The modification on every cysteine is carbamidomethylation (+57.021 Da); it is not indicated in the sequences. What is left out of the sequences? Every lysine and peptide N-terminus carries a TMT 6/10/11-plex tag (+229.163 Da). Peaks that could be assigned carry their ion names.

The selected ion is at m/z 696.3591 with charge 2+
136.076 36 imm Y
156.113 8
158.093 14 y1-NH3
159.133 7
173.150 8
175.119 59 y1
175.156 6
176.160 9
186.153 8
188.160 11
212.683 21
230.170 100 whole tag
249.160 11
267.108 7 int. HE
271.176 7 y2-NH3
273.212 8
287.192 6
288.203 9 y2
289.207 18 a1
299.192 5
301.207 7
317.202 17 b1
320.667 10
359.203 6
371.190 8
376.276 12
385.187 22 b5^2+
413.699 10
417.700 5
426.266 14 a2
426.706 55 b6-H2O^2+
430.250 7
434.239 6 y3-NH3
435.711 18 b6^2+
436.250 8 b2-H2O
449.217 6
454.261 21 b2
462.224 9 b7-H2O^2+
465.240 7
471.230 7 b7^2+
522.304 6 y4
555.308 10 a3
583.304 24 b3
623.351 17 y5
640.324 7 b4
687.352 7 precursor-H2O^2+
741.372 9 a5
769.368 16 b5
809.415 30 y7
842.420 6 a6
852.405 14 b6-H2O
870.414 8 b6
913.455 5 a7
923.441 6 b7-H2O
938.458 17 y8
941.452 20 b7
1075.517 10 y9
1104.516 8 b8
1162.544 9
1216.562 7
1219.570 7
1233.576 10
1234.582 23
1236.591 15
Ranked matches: {"SHEGETAYIR": 0.99}
Modifications: only the fixed ones; Chemical formula: C57[13C]4H95N16[15N]O20; Error: -0.5 ppm; Matched intensity: 72%; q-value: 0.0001; Protein: Serine/arginine-rich splicing factor 1 (Srsf1, Q6PDM2); Location: 182-191; Protein's organism: Mus musculus; Order not shown by the fragments: none

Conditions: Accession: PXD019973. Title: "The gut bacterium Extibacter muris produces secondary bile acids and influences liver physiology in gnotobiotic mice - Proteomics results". The biological material was derived from Mus musculus. Experimental condition: material: liver. Protease for the digest: trypsin. Instrument = Q Exactive HF.